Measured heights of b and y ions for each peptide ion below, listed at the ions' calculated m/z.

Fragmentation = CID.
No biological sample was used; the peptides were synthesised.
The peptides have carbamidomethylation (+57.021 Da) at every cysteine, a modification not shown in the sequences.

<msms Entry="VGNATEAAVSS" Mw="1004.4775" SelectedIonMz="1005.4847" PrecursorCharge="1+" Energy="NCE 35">
<mz>900.442 849.395 813.410 714.342 664.315 643.305 572.267 363.187 342.177</mz>
<intensity>28 3 100 36 2 3 4 1 2</intensity>
<ann>"b10" "y9" "b9" "b8" "y7" "b7" "b6" "y4" "b4"</ann>
</msms>

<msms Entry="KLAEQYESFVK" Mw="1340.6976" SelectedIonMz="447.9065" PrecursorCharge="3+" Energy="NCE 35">
<mz>1096.531 862.430 772.388 733.388 609.324 607.309 598.303 570.325 550.767 548.769 515.248 480.282 475.235 431.719 393.250 386.697 367.198 313.223 305.166 285.666 246.181 242.186 240.644 197.128 147.113</mz>
<intensity>1 2 53 16 100 3 19 83 8 5 6 97 8 63 10 42 35 12 7 53 6 8 6 2 9</intensity>
<ann>"b9" "b7" "y6" "b6" "y5" "y10^2" "b10^2" "b5" "y9^2" "b9^2" "y8^2" "y4" "b8^2" "b7^2" "y3" "y6^2" "b6^2" "b3" "y5^2" "b5^2" "y2" "b2" "y4^2" "y3^2" "y1"</ann>
</msms>

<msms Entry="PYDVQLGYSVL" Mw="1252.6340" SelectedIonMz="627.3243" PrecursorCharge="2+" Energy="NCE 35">
<mz>1122.547 1023.478 936.446 878.498 779.430 773.383 716.361 651.371 603.277 538.287 481.266 475.219 318.202 231.170</mz>
<intensity>19 13 100 6 13 13 90 42 45 71 10 16 32 10</intensity>
<ann>"b10" "b9" "b8" "y8" "y7" "b7" "b6" "y6" "b5" "y5" "y4" "b4" "y3" "y2"</ann>
</msms>

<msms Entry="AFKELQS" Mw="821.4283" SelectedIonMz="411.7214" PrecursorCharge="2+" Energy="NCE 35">
<mz>751.398 717.393 604.330 589.334 476.250 376.203 359.200 347.208 234.108 219.113</mz>
<intensity>2 42 68 13 8 18 100 7 8 27</intensity>
<ann>"y6" "b6" "y5" "b5" "b4" "y6^2" "b6^2" "b3" "y2" "b2"</ann>
</msms>

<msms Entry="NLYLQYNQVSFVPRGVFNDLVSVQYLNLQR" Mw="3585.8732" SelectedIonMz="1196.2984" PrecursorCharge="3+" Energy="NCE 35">
<mz>1708.902 1706.888 1586.317 1561.833 1542.307 1529.295 1478.277 1472.753 1469.742 1447.790 1396.746 1391.222 1370.674 1339.724 1332.763 1327.192 1277.658 1275.695 1234.142 1226.161 1223.605 1219.679 1184.608 1182.645 1136.573 1128.066 1120.611 1109.111 1070.552 1059.576 1037.505 1033.579 1013.531 939.997 934.510 909.446 806.452 795.404 643.389 632.340 530.305 504.282 416.262 391.198</mz>
<intensity>3 3 2 1 17 5 22 6 18 2 18 7 3 8 7 1 4 12 4 19 1 11 2 8 9 2 40 31 2 100 2 7 2 2 21 2 10 2 4 1 7 1 1 4</intensity>
<ann>"y14" "b29^2" "b27^2" "y13" "y26^2" "b26^2" "y25^2" "b25^2" "b12" "y12" "y24^2" "b24^2" "b11" "y23^2" "y11" "b23^2" "b22^2" "y22^2" "b21^2" "y21^2" "b10" "y10" "b20^2" "y20^2" "b9" "b19^2" "y9" "y19^2" "b18^2" "y18^2" "b8" "y8" "b17^2" "b16^2" "y7" "b7" "y6" "b6" "y5" "b5" "y4" "b4" "y3" "b3"</ann>
</msms>

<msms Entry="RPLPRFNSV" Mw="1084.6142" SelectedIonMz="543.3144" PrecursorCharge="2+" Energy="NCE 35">
<mz>929.520 832.468 719.383 620.399 484.775 466.230 465.264 464.298 441.259 384.237 367.245 310.703 254.161 205.118</mz>
<intensity>100 11 28 7 52 11 11 20 33 9 30 20 20 7</intensity>
<ann>"y8" "y7" "y6" "b5" "b8^2" "y4" "y8^2" "b4" "b7^2" "b6^2" "b3" "b5^2" "b2" "y2"</ann>
</msms>

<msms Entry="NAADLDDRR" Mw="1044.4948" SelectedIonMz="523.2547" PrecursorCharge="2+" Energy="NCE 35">
<mz>871.390 860.422 789.385 715.289 674.358 600.262 561.274 485.235 466.233 446.247 436.199 430.715 395.196 372.151 337.683 331.220 281.141 257.124 186.087 175.119</mz>
<intensity>9 1 4 45 14 14 4 12 10 25 1 14 10 19 77 100 2 9 12 21</intensity>
<ann>"b8" "y7" "y6" "b7" "y5" "b6" "y4" "b5" "y8^2" "y3" "b8^2" "y7^2" "y6^2" "b4" "y5^2" "y2" "y4^2" "b3" "b2" "y1"</ann>
</msms>

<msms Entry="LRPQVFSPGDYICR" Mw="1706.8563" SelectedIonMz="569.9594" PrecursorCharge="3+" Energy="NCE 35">
<mz>1114.499 1097.574 967.430 880.398 828.473 783.345 767.380 741.441 726.324 719.843 687.364 630.822 611.297 594.372 557.753 549.291 495.304 491.777 484.219 463.266 448.234 440.703 414.740 392.176 371.224 335.150 297.690 270.192 175.119</mz>
<intensity>1 2 13 42 55 12 4 19 5 11 6 13 10 15 22 15 4 5 36 6 10 100 72 3 19 6 5 6 1</intensity>
<ann>"y9" "b10" "y8" "y7" "b7" "y6" "b13^2" "b6" "y5" "y12^2" "b12^2" "b11^2" "y4" "b5" "y9^2" "b10^2" "b4" "b9^2" "y8^2" "b8^2" "y3" "y7^2" "b7^2" "y6^2" "b6^2" "y2" "b5^2" "b2" "y1"</ann>
</msms>

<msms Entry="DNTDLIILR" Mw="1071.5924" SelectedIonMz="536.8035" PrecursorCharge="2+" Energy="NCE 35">
<mz>898.488 843.530 785.404 742.482 672.320 627.455 559.236 514.371 479.290 446.152 422.269 401.287 331.125 314.231 288.203 230.077 175.119</mz>
<intensity>10 52 16 45 39 39 30 67 2 16 3 100 13 2 43 27 12</intensity>
<ann>"b8" "y7" "b7" "y6" "b6" "y5" "b5" "y4" "y8^2" "b4" "y7^2" "y3" "b3" "y5^2" "y2" "b2" "y1"</ann>
</msms>

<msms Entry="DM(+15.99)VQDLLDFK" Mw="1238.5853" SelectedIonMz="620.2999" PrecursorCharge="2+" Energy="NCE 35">
<mz>1124.566 1093.487 977.530 946.419 878.462 831.392 750.403 718.308 635.376 605.224 562.786 522.292 490.197 489.269 439.735 409.208 375.705 362.138 318.192 294.181 263.070</mz>
<intensity>2 14 100 39 99 46 89 32 24 43 26 52 23 12 2 82 4 20 2 61 39</intensity>
<ann>"y9" "b9" "y8" "b8" "y7" "b7" "y6" "b6" "y5" "b5" "y9^2" "y4" "b4" "y8^2" "y7^2" "y3" "y6^2" "b3" "y5^2" "y2" "b2"</ann>
</msms>

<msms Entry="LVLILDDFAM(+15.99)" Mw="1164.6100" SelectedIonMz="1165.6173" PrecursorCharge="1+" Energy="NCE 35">
<mz>1052.533 1000.571 953.465 929.534 840.381 782.466 727.297 667.439 614.213 552.412 499.186 439.328 384.159</mz>
<intensity>13 99 69 40 63 47 100 2 74 19 3 10 3</intensity>
<ann>"y9" "b9" "y8" "b8" "y7" "b7" "y6" "b6" "y5" "b5" "y4" "b4" "y3"</ann>
</msms>

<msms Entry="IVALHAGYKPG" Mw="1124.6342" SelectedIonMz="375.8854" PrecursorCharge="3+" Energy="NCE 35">
<mz>592.309 521.272 506.782 457.248 421.730 365.188 213.160</mz>
<intensity>1 1 15 100 2 4 8</intensity>
<ann>"y6" "y5" "y10^2" "y9^2" "y8^2" "y7^2" "b2"</ann>
</msms>

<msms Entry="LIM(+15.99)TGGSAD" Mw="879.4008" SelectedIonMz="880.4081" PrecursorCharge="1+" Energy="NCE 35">
<mz>767.324 747.371 676.333 654.240 589.301 532.280 507.205 475.258 374.211</mz>
<intensity>3 100 52 82 24 12 55 18 15</intensity>
<ann>"y8" "b8" "b7" "y7" "b6" "b5" "y6" "b4" "b3"</ann>
</msms>

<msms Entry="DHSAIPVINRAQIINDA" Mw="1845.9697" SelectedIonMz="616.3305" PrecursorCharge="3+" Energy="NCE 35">
<mz>879.468 821.955 764.933 744.389 720.367 708.391 673.352 651.849 587.820 564.312 552.301 545.293 524.246 507.770 432.209 417.229 319.125 205.082</mz>
<intensity>9 36 93 4 2 100 3 24 8 2 15 12 3 1 14 2 10 2</intensity>
<ann>"b16^2" "b15^2" "b14^2" "y7" "b7" "b13^2" "y6" "b12^2" "b11^2" "y10^2" "b10^2" "y5" "b5" "y9^2" "y4" "b8^2" "y3" "y2"</ann>
</msms>